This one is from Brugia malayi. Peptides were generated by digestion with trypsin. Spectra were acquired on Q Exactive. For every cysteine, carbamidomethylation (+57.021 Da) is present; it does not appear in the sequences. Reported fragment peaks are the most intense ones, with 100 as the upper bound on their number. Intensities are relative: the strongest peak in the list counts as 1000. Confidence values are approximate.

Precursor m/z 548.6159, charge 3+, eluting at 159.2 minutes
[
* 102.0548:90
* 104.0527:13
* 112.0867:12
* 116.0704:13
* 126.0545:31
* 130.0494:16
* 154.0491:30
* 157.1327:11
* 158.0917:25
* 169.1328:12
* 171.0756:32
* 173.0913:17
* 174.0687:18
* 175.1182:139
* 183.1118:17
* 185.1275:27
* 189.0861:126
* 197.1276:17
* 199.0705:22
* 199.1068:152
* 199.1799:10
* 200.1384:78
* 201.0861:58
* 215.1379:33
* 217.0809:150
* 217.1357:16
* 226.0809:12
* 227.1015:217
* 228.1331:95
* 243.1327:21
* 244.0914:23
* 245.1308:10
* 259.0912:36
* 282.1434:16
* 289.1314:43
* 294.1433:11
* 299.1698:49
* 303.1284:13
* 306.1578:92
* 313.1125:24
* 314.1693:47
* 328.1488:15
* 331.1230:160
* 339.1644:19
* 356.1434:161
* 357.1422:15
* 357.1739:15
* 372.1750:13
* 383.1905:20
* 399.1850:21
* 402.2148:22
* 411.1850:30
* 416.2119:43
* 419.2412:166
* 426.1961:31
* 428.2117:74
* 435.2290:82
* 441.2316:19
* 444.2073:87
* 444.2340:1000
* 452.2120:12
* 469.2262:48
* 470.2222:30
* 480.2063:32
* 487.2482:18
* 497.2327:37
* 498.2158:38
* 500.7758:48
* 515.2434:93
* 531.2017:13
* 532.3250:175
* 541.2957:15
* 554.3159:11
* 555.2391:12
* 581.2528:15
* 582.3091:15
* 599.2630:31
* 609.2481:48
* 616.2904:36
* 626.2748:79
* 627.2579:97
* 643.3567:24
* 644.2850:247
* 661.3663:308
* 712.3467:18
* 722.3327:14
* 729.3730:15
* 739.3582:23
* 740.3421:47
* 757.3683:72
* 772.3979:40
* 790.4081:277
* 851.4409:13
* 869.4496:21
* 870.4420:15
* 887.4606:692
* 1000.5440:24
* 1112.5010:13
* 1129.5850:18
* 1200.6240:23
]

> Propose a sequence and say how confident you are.
SENLAEIPEEILMR, 99%

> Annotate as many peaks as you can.
imm. E (102.0548) | imm. M (104.0527) | imm. R-NH3 (112.0867) | internal-LA-CO (157.1327) | y1-NH3 (158.0917) | internal-AE-CO (173.0913) | y1 (175.1182) | internal-LA (185.1275) | a2 (189.0861) | b2-H2O (199.0705) | internal-PE-CO (199.1068) | internal-NL-CO (200.1384) | internal-AE (201.0861) | internal-EI-CO (215.1379) | b2 (217.0809) | internal-LM-CO (217.1357) | internal-EN-H2O (226.0809) | internal-PE (227.1015) | internal-NL (228.1331) | internal-EI (243.1327) | internal-EN (244.0914) | internal-LM (245.1308) | internal-EE (259.0912) | y2-NH3 (289.1314) | internal-NLA (299.1698) | a3 (303.1284) | y2 (306.1578) | b3-H2O (313.1125) | internal-LAE (314.1693) | b3 (331.1230) | internal-ENL-H2O (339.1644) | internal-PEE (356.1434) | internal-ENL (357.1739) | internal-EEI (372.1750) | y3-NH3 (402.2148) | a4 (416.2119) | y3 (419.2412) | b4-H2O (426.1961) | internal-ENLA (428.2117) | y7-H2O++ (435.2290) | b4 (444.2073) | y7++ (444.2340) | internal-EIPE (469.2262) | a5 (487.2482) | b5-H2O (497.2327) | b5-NH3 (498.2158) | y8++ (500.7758) | b5 (515.2434) | y4 (532.3250) | internal-PEEIL (582.3091) | a6 (616.2904) | b6-H2O (626.2748) | b6-NH3 (627.2579) | y5-H2O (643.3567) | b6 (644.2850) | y5 (661.3663) | a7 (729.3730) | b7-H2O (739.3582) | b7-NH3 (740.3421) | b7 (757.3683) | y6-H2O (772.3979) | y6 (790.4081) | y7-H2O (869.4496) | y7-NH3 (870.4420) | y7 (887.4606) | y8 (1000.5440) | b10 (1112.5010) | y9 (1129.5850) | y10 (1200.6240)

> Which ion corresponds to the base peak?
The identity of the m/z 444.2340 peak is y7++: the last 7 residues (PEEILMR), charge 2+.